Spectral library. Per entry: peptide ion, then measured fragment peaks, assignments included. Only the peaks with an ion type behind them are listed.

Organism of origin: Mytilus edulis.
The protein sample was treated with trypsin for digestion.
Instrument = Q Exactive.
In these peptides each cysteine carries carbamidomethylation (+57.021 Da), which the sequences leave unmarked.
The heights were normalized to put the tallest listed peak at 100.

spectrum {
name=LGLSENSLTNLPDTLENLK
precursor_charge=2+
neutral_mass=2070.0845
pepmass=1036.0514
(147.1124,5) [y1];
(201.1229,6) [LS internal];
(217.0810,9) [SE internal];
(258.1436,5) [GLS internal];
(314.1348,9) [PDT internal];
(331.1228,7) [SEN internal];
(353.2157,6) [b4-H2O];
(374.2366,8) [y3];
(503.2817,8) [y4];
(616.3661,7) [y5];
(670.3015,8) [PDTLEN internal];
(717.4053,6) [y6];
(796.4188,5) [b8-H2O];
(912.4595,6) [y8-NH3];
(929.4918,100) [y8];
(1042.5728,22) [y9];
(1156.6177,20) [y10];
(1157.6149,21) [y10 M+1];
(1257.6591,35) [y11];
(1258.6635,41) [y11 M+1];
(1370.7295,7) [y12];
(1457.7906,17) [y13]
}
Estimated probability: 0.99

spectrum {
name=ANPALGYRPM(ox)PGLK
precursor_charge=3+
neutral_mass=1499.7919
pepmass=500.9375
(104.0527,21) [imm M];
(129.1019,100) [y1-H2O];
(130.0859,87) [y1-NH3];
(136.0751,48) [imm Y];
(147.1124,96) [y1];
(158.0922,21) [a2];
(169.0602,90) [b2-NH3];
(186.0864,72) [b2];
(260.1956,20) [y2];
(266.1114,30) [b3-NH3];
(414.2687,51) [y4];
(439.2442,32) [y12^3];
(485.7759,48) [y9-CH4SO^2];
(517.7746,48) [y9^2];
(542.3170,72) [y10-CH4SO^2];
(574.3152,56) [y10^2];
(577.8368,80) [y11-CH4SO^2];
(609.8343,76) [y11^2];
(658.3602,83) [y6];
(970.5447,42) [y9-CH4SO];
(1083.6238,44) [y10-CH4SO];
(1154.6661,35) [y11-CH4SO];
(1218.6547,20) [y11]
}
Estimated probability: 0.99

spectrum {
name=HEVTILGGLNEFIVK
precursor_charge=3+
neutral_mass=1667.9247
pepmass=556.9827
(120.0807,100) [imm F];
(129.1018,32) [y1-H2O];
(130.0860,22) [y1-NH3];
(143.1176,35) [LG-CO internal];
(147.1125,28) [y1];
(171.1125,21) [LG internal];
(201.1228,33) [VT internal];
(228.1333,20) [LN internal];
(229.1175,22) [EV internal];
(244.0922,25) [NE internal];
(246.1807,29) [y2];
(267.1076,71) [b2];
(348.1652,24) [b3-H2O];
(366.1760,28) [b3];
(391.1598,44) [NEF internal];
(449.2131,100) [b4-H2O];
(467.2256,49) [b4];
(504.2448,22) [LNEF internal];
(506.3318,27) [y4];
(552.3107,45) [a5];
(562.2939,71) [b5-H2O];
(580.3075,74) [b5];
(749.4165,56) [y6];
(807.4352,21) [b8]
}
Estimated probability: 0.99

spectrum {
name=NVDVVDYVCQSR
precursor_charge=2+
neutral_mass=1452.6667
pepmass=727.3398
(136.0755,35) [imm Y];
(175.1181,24) [y1];
(186.1231,100) [a2];
(187.1071,12) [VD-CO internal];
(197.0913,16) [b2-NH3];
(214.1178,77) [b2];
(215.1019,15) [VD internal];
(262.1502,5) [y2];
(289.0953,10) [CQ internal];
(312.1175,12) [b3-NH3];
(314.1704,5) [VDV internal];
(329.1442,68) [b3];
(378.1653,4) [VDY internal];
(428.2115,16) [b4];
(429.1930,4) [DVVD internal];
(533.2123,5) [y4-NH3];
(550.2413,26) [y4];
(649.3082,27) [y5];
(812.3669,62) [y6];
(927.3960,84) [y7];
(1026.4639,90) [y8];
(1125.5317,27) [y9];
(1240.5580,94) [y10]
}
Estimated probability: 0.99